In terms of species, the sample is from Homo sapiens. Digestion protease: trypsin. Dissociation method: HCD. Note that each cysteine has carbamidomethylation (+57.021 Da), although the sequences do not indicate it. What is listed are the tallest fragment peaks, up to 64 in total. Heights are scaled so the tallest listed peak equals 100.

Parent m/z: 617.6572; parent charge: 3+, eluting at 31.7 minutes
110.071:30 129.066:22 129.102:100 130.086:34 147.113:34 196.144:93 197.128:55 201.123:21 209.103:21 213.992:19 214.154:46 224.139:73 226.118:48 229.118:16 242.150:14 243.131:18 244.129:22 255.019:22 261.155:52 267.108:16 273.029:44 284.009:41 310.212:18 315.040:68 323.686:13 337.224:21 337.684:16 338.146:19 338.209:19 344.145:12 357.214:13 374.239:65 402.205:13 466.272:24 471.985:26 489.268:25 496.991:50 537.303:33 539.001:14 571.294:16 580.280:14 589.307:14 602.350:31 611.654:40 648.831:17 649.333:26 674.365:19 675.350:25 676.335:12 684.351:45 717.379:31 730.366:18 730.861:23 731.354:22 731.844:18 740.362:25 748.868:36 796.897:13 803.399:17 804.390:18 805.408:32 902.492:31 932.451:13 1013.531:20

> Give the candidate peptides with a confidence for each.
  QLIEAHEQGKDIDLNK (0.99)

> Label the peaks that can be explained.
129.10 y1-H2O
224.14 b2-H2O
374.24 y3
261.16 y2
214.15 a2
684.35 y12 2+
611.65 parent-H2O 3+
748.87 y13 2+
147.11 y1
130.09 y1-NH3
537.30 b5-H2O
805.41 y14 2+
602.35 y5
717.38 y6
902.49 y8
110.07 imm. H
649.33 y11 2+ isotope
489.27 y4
675.35 b6-NH3
740.36 y13-NH3 2+
244.13 y2-NH3
337.22 b3-H2O
201.12 DI-CO internal
209.10 AH internal
1013.53 y9-NH3
338.21 b3-NH3
674.37 b6-H2O
338.15 EAH internal
730.37 b13-H2O 2+
804.39 b7-NH3
648.83 y11 2+
803.40 b7-H2O
571.29 y10-H2O 2+
267.11 HE internal
337.68 b6-H2O 2+
229.12 DI internal
242.15 b2
796.90 y14-NH3 2+
402.21 b7-H2O 2+
357.21 y3-NH3
932.45 b8-NH3
344.15 DID internal

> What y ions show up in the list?
y1, y2, y3, y4, y5, y6, y8, y11, y12, y13 and y14.

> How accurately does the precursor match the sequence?
Theory gives m/z 617.6584; the error is then -2.0 ppm.